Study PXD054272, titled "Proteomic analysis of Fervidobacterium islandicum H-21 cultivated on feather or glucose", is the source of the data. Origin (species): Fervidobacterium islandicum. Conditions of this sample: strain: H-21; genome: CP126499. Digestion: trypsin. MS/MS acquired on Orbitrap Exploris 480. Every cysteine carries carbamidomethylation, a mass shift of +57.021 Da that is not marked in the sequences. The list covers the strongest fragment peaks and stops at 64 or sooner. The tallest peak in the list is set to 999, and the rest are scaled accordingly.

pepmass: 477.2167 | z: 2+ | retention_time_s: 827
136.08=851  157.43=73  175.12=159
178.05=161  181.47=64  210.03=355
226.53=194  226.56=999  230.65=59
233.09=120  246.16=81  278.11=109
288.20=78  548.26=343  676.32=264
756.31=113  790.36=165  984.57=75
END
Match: YNQGNMAR
Reliability: confident
Molecular formula: C38H60N14O13S; Precursor error: +0.4 ppm; Matched intensity: 46%; Measured neutral mass: 952.419 Da; Cleavage: one end was not made by the enzyme
Peak annotations: y1 175.12 | y2 246.16 | y5 548.26 | y6 676.32 | y7 790.36 | b2 278.11 | immonium Y 136.08